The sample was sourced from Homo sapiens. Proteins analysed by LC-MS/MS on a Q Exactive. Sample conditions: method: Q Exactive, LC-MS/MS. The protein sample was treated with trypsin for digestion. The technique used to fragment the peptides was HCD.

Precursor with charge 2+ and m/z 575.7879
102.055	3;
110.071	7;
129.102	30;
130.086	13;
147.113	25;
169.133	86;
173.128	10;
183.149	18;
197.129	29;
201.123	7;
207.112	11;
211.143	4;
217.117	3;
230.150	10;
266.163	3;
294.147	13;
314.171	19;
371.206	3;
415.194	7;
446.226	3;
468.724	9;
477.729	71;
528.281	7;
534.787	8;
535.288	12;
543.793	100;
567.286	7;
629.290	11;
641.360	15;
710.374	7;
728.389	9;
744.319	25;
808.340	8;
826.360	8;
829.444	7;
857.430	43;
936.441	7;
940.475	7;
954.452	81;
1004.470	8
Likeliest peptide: PVPLDEESHK [0.99]
PTMs: none
Theoretical neutral mass: 1149.5666 Da
Intensity explained: 58%
Cleavages seen: 5 of 9
Neutral mass: 1149.561 Da
Fragment matches: 169.133 (a2+), 954.452 (y8+), 477.729 (y8++), 129.102 (y1-H2O+), 197.129 (b2+), 744.319 (y6+), 147.113 (y1+), 183.149 (internal PL-CO), 130.086 (y1-NH3+), 629.290 (y5+), 468.724 (y8-H2O++), 1004.470 (b9+), 567.286 (p-NH3++), 936.441 (y8-H2O+), 110.071 (imm H), 211.143 (internal PL), 266.163 (y2-H2O+), 371.206 (y3+), 102.055 (imm E)